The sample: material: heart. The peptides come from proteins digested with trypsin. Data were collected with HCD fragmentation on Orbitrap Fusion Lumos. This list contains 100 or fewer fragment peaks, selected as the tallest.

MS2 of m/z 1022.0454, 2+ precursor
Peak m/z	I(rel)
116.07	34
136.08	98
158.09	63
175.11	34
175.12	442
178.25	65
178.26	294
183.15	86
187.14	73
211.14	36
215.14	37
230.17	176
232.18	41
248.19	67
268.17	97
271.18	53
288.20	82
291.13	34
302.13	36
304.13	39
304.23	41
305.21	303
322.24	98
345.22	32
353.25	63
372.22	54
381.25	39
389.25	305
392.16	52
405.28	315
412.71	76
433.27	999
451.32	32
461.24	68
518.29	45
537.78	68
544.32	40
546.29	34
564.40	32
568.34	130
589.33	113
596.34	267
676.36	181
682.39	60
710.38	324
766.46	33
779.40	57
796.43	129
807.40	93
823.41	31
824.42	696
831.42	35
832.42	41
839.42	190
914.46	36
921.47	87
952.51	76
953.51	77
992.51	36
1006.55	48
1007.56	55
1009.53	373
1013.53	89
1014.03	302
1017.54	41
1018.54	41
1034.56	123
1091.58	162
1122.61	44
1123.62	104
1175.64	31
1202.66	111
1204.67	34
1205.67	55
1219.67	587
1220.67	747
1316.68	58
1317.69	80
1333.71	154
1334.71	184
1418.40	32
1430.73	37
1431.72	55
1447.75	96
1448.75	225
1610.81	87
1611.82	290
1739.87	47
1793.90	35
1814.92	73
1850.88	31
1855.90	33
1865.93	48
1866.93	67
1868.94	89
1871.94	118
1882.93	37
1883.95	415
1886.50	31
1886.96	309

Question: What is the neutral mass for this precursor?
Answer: Evaluating 2 × (m/z − 1.00728) gives 2042.076 Da.

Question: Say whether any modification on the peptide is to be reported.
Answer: Yes. On the peptide: a TMTpro tag on the N-terminus.

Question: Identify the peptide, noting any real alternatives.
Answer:
1) (+304.21)-QYNNPIGLYSAETLR | confident, 99%

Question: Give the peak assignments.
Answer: 433.27: b1, 1220.67: y11 isotope, 824.42: b4, 1219.67: y11, 175.12: y1, 1009.53: y9, 710.38: b3, 405.28: a1, 389.25: y3, 305.21: tag ion, 596.34: b2, 839.42: y7, 1334.71: y12 isotope, 676.36: y6, 1091.58: b7, 1333.71: y12, 568.34: a2, 796.43: a4, 1034.56: b6, 589.33: y5, 136.08: immonium Y, 268.17: int. PIG, 1447.75: y13, 807.40: b4-NH3, 1013.53: prec-NH3++, 1610.81: y14, 921.47: b5, 183.15: int. PI-CO, 288.20: y2, 1317.69: y12-NH3 isotope, 953.51: y8 isotope, 952.51: y8, 187.14: int. TL-CO, 158.09: y1-NH3, 682.39: a3, 1316.68: y12-NH3, 1431.72: y13-NH3 isotope, 372.22: y3-NH3, 271.18: y2-NH3, 392.16: int. YNN, 518.29: y4, 1122.61: y10, 1018.54: b6-NH3 isotope, 1017.54: b6-NH3, 544.32: int. PIGLY, 381.25: int. PIGL, 215.14: int. TL, 1430.73: y13-NH3, 211.14: int. PI, 302.13: int. AET, 1204.67: b8

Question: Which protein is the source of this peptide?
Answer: LIM domain-binding protein 3 (Ldb3, Q9JKS4), residues 191 to 205.